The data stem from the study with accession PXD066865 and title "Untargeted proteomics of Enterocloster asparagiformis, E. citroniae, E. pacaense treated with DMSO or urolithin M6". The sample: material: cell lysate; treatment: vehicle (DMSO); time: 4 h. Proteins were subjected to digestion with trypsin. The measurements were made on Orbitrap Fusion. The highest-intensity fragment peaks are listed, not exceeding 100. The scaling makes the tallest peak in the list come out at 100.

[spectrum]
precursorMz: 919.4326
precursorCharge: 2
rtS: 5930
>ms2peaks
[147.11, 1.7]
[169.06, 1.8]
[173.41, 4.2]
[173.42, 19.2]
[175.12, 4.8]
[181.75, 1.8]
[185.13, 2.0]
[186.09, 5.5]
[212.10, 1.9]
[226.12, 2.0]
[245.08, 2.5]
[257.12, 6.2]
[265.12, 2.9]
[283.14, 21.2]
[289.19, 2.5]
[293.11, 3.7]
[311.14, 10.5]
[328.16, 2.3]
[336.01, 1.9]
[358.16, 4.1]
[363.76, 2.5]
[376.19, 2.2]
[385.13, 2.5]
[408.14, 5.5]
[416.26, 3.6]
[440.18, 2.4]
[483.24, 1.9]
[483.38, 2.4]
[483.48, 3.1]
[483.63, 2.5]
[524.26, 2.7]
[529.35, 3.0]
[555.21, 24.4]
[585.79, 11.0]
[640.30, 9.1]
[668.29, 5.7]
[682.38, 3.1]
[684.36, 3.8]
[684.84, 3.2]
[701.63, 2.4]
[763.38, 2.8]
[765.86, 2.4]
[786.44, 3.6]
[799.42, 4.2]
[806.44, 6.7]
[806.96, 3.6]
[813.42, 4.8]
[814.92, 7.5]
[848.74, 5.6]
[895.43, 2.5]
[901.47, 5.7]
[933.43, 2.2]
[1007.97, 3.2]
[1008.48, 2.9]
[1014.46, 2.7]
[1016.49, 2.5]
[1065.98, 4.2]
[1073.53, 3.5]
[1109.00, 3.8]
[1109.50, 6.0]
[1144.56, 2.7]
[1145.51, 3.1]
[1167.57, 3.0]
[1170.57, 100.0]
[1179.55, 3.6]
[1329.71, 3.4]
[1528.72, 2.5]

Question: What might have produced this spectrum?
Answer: {"FYEDIPGDDQEIIQR": "very strong, 99%"}

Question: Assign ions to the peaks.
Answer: 1170.57 = y10; 555.21 = b4; 283.14 = a2; 585.79 = y10++; 311.14 = b2; 640.30 = a5; 668.29 = b5; 901.47 = y7; 408.14 = internal-YED; 175.12 = y1; 358.16 = internal-EDI; 293.11 = internal-YE; 786.44 = y6; 416.26 = y3; 1073.53 = y9; 529.35 = y4; 265.12 = internal-YE-CO; 385.13 = internal-PGDD; 245.08 = internal-ED; 1016.49 = y8; 440.18 = b3

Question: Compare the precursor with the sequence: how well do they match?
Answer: Theoretical m/z 919.4338; mass error -1.3 ppm.

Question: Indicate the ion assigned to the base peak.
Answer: The ion y10 accounts for m/z 1170.57: the last 10 residues (PGDDQEIIQR), charge 1+.